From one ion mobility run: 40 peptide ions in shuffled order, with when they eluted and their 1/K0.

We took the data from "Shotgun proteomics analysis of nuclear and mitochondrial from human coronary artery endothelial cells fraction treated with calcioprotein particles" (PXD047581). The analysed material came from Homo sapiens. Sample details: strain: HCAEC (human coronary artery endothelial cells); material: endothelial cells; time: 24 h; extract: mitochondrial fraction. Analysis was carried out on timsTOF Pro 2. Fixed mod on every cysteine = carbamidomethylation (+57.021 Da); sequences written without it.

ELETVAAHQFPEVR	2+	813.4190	24.6	1.102
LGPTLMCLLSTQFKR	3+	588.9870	45.0	0.845
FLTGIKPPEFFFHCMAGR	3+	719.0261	44.0	0.993
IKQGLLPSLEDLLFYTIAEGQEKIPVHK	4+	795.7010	52.2	1.007
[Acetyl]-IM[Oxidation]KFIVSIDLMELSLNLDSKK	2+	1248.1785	53.8	1.340
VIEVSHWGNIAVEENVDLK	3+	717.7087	37.3	0.971
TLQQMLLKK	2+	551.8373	18.6	0.900
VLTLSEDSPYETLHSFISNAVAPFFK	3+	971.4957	53.6	1.041
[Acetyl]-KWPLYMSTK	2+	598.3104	30.9	0.896
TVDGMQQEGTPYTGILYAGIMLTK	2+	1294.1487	50.8	1.328
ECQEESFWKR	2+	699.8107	14.8	0.949
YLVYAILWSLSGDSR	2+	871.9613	52.2	1.170
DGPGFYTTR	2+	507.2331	15.9	0.829
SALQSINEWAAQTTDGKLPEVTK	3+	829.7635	41.1	0.975
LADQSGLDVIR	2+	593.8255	24.3	0.907
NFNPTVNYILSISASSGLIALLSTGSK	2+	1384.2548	54.4	1.413
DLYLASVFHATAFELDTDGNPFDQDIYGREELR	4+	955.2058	51.7	1.127
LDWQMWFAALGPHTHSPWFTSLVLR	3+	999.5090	52.6	1.129
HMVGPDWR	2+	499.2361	13.5	0.823
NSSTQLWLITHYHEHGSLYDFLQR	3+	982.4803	41.8	1.120
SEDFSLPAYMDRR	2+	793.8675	28.7	1.027
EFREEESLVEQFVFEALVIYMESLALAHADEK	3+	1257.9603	54.6	1.379
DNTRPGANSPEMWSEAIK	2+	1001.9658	26.5	1.153
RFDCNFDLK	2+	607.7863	19.8	0.920
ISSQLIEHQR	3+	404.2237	11.4	0.767
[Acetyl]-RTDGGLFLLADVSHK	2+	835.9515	41.4	1.075
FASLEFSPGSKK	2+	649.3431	19.9	0.966
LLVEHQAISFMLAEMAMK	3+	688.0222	49.4	0.966
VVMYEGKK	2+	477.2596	7.9	0.819
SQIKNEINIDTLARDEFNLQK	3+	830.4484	36.6	1.061
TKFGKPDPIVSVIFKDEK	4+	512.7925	29.8	0.858
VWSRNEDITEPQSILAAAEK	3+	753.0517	34.8	1.017
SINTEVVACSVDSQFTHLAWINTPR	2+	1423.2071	46.9	1.406
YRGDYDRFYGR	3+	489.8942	12.0	0.793
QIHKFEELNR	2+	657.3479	9.6	0.941
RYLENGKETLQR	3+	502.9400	8.8	0.806
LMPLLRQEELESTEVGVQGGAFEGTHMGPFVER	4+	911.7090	44.1	1.115
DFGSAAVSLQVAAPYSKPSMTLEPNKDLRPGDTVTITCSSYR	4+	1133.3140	41.7	1.145
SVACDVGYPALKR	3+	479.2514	17.8	0.792
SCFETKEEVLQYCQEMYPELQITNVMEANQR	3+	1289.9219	46.0	1.138